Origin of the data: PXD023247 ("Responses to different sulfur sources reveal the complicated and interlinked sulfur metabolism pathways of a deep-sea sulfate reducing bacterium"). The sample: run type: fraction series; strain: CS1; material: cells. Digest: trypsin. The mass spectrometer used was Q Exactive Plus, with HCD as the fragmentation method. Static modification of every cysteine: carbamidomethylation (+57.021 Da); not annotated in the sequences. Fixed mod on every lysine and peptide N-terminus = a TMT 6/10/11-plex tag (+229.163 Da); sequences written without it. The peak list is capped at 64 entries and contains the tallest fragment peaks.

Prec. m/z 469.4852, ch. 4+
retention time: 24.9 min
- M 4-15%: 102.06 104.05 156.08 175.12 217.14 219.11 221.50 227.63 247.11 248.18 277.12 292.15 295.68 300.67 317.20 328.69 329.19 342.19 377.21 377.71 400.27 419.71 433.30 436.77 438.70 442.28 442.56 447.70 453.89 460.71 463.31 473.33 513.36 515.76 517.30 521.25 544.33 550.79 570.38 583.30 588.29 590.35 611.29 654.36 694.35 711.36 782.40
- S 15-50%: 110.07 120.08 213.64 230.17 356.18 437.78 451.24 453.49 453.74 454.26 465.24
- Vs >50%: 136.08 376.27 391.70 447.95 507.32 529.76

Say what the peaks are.
102.06 → Imm-E
104.05 → Imm-M
110.07 → Imm-H
120.08 → Imm-F
136.08 → Imm-Y
219.11 → int(AF)
227.63 → b_2(2+)
230.17 → whole tag
277.12 → int(FE)
292.15 → b_3(2+)
317.20 → b_1
356.18 → b_4(2+)
376.27 → y_1
391.70 → b_5(2+)
453.49 → prec-CH4SO(4+)
453.74 → prec-CH4SO(4+) M+1
454.26 → b_2
465.24 → b_6(2+)
507.32 → y_2
521.25 → b_7-NH3(2+)
529.76 → b_7(2+)
583.30 → b_3
590.35 → y_3-CH4SO
611.29 → b_8(2+)
711.36 → b_4
782.40 → b_5

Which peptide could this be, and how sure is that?
#1 SHEQAFEYM(ox)MK: 0.98

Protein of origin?
Enolase (eno, A0A6P1ZJP1), residues 214 to 224.

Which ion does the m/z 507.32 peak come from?
It is y_2 at m/z 507.32: the last 2 residues (MK), charge 1+.